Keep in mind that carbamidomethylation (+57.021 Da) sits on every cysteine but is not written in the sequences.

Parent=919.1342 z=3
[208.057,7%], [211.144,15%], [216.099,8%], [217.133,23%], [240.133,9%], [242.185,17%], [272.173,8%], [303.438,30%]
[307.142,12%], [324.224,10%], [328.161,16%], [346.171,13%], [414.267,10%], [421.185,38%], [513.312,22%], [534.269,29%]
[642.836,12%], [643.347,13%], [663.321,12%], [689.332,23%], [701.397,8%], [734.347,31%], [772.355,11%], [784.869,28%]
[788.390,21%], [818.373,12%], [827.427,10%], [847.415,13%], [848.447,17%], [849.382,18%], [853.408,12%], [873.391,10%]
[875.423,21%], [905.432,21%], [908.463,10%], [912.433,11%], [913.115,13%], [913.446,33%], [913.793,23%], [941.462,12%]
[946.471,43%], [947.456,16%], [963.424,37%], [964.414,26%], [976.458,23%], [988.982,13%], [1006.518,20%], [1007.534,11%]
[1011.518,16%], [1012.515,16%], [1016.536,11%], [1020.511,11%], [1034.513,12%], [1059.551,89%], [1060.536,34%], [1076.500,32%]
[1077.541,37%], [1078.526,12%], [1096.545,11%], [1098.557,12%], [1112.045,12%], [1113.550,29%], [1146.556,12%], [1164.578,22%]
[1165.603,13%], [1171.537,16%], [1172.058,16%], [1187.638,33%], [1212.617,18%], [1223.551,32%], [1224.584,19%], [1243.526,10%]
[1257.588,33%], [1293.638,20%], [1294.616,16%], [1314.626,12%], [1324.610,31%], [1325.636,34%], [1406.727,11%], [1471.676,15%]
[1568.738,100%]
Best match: KLTACDVSALKPFTFLNDAEIGGCK (prob. 0.99)
Elemental formula: C121H195N31O38S2 | Intensity explained: 47% | Cleavages seen: 19 of 24 | Source protein: Aminomethyltransferase (gcvT, A0ABN3ZFM5) | Protein positions: 157-181 | Species: Bacillus atrophaeus
Peak identities:
307.142,y2
421.185,y4
534.269,y5
663.321,y6
734.347,y7
849.382,y8
963.424,y9
1076.500,y10
1223.551,y11
1324.610,y12
1471.676,y13
1568.738,y14
784.869,y14²⁺
1257.588,y23²⁺
242.185,b2
414.267,b4
689.332,b6
788.390,b7
875.423,b8
946.471,b9
1059.551,b10
1187.638,b11
1011.518,b18²⁺
913.115,precursor-H2O³⁺
913.446,precursor-NH3³⁺

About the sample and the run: The sample analysed here came from Bacillus atrophaeus ATCC 9372. Experimental condition: strain: ATCC 9372; material: spores; extract: SDS-PAGE single band, trypsin digest. Proteolytic enzyme: trypsin. Mass spectrometer used: Q Exactive HF.